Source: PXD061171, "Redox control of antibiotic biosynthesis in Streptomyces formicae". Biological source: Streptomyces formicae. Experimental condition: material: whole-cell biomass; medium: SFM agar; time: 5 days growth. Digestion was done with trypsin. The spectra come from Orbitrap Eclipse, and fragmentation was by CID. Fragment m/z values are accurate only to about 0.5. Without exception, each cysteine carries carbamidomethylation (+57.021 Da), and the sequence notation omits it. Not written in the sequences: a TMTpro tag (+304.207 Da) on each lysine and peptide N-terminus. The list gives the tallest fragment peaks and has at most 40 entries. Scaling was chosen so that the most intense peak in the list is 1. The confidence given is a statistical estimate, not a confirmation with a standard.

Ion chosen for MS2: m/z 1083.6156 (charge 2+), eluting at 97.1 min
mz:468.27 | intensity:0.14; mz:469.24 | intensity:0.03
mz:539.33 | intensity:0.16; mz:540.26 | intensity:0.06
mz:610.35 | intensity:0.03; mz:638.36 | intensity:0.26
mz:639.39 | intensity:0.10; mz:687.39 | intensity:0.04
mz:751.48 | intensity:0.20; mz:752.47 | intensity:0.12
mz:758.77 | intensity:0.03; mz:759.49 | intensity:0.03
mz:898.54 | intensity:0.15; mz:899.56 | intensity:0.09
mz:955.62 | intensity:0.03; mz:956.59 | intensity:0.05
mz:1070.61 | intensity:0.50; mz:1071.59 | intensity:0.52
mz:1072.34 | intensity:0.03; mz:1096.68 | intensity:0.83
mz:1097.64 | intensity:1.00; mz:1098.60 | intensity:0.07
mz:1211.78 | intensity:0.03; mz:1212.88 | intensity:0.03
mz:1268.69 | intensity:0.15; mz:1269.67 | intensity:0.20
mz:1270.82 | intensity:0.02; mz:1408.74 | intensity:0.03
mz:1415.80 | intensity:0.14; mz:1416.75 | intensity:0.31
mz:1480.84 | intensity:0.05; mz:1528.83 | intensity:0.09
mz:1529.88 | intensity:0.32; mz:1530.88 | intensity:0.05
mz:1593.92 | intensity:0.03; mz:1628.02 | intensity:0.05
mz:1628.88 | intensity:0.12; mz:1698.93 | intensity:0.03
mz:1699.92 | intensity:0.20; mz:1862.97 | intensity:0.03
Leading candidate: YAVLFGDPQLALTAVQR (99%)
Mods: only the fixed ones | Molecular formula: C94[13C]7H161N23[15N]2O27 | Theoretical neutral mass: 2165.2169 Da | Precursor error: -0.1 ppm | Cleavages seen: 9 of 16 | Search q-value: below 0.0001 | From protein: Zinc protease (KY5_5973, A0A291QH06) | Residues: 387-403 | Organism: Streptomyces formicae | Observed mass: 2165.217 Da | Order not shown by the fragments: P8-L10, L12-R17
Peak identities: [(687.39, "y(6)"), (1096.68, "y(10)"), (1211.78, "y(11)"), (1268.69, "y(12)"), (1415.80, "y(13)"), (1528.83, "y(14)"), (1628.02, "y(15)"), (1698.93, "y(16)"), (468.27, "b(1)"), (539.33, "b(2)"), (638.36, "b(3)"), (751.48, "b(4)"), (898.54, "b(5)"), (955.62, "b(6)"), (1070.61, "b(7)"), (1408.74, "b(10)"), (610.35, "a(3)"), (469.24, "b(1) isotope"), (540.26, "b(2) isotope"), (639.39, "b(3) isotope"), (752.47, "b(4) isotope"), (899.56, "b(5) isotope")]